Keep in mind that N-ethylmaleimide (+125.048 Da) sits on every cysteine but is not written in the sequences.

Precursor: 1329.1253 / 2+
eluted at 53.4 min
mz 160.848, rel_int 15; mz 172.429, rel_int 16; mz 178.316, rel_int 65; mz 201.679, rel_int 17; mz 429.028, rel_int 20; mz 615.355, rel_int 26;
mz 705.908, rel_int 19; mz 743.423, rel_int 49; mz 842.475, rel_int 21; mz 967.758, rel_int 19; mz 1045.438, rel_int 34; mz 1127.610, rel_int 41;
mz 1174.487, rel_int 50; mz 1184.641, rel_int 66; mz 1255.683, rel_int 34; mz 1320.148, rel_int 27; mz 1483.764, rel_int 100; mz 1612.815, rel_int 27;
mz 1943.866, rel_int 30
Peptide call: TPSAASAQSEDEPMAGPSTVGAGGINVR (0.90)
PTMs: none
Molecular formula: C108H177N33O43S
Calculated monoisotopic mass: 2656.2399 Da
Precursor mass error: -1.4 ppm
Matched intensity: 70%
Bonds covered: 8 of 27
Source protein: Proteophosphoglycan ppg4 (FGENESH: predicted gene_10.181, A0A0K3CKL2)
Organism: Rhodotorula toruloides
Measured neutral mass: 2656.236 Da
Residues whose order the peaks leave open: T1-D11, P13-M14, P17-T19, G21-A22, G23-R28
Marked peaks:
mz 160.848, rel_int 15, assignment ?; mz 172.429, rel_int 16, assignment ?; mz 178.316, rel_int 65, assignment ?; mz 201.679, rel_int 17, assignment ?; mz 429.028, rel_int 20, assignment ?; mz 615.355, rel_int 26, assignment y6;
mz 705.908, rel_int 19, assignment ?; mz 743.423, rel_int 49, assignment y8; mz 842.475, rel_int 21, assignment y9; mz 967.758, rel_int 19, assignment ?; mz 1045.438, rel_int 34, assignment b11; mz 1127.610, rel_int 41, assignment y12;
mz 1174.487, rel_int 50, assignment b12; mz 1184.641, rel_int 66, assignment y13; mz 1255.683, rel_int 34, assignment y14; mz 1320.148, rel_int 27, assignment prec-H2O++; mz 1483.764, rel_int 100, assignment y16; mz 1612.815, rel_int 27, assignment y17;
mz 1943.866, rel_int 30, assignment ?

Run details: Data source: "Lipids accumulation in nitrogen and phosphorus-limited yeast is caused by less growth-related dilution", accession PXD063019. Species listed for the study: Yarrowia lipolytica and Rhodotorula toruloides. Digestion enzyme: trypsin. Fragmentation type: HCD.